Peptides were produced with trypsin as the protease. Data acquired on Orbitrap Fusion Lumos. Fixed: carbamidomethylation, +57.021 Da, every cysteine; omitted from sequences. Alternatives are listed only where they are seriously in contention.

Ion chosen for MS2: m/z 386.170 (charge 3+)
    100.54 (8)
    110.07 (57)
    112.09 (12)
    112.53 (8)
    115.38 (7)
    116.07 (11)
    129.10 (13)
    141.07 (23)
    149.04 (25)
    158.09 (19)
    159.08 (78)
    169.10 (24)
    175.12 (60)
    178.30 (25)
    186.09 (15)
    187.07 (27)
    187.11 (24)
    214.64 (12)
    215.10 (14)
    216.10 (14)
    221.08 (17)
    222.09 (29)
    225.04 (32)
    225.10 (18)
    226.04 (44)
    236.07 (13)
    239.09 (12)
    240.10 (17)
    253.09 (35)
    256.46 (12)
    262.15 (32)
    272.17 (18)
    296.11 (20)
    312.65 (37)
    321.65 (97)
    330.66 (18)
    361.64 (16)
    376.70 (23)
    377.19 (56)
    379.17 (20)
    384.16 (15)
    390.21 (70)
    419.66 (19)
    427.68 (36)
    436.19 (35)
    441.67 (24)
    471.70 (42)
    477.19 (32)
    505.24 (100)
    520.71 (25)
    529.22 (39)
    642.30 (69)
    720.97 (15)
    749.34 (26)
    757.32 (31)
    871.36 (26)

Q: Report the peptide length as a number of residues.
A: Length: 10 residues.

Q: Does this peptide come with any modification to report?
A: None.

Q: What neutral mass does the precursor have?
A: Neutral mass = 3 × (m/z − 1.00728) = 1155.488 Da.

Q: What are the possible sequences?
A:
- VDANDHDQSR - 99%

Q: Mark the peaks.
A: 110.07 -> Imm-H, 112.09 -> Imm-R-NH3, 158.09 -> y1-NH3, 159.08 -> int DA-CO, 175.12 -> y1, 186.09 -> int AN, 187.07 -> int DA, 187.11 -> a2, 215.10 -> b2, 216.10 -> int QS, 225.10 -> int DH-CO, 253.09 -> int DH, 262.15 -> y2, 312.65 -> y5-H2O²⁺, 321.65 -> y5²⁺, 379.17 -> y6²⁺, 384.16 -> b7²⁺, 390.21 -> y3, 427.68 -> y7-NH3²⁺, 436.19 -> y7²⁺, 471.70 -> y8²⁺, 505.24 -> y4, 520.71 -> y9-NH3²⁺, 529.22 -> y9²⁺, 642.30 -> y5, 757.32 -> y6, 871.36 -> y7

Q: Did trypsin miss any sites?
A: No missed sites.

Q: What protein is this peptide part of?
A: Semenogelin-1 (SEMG1, P04279), residues 71 to 80.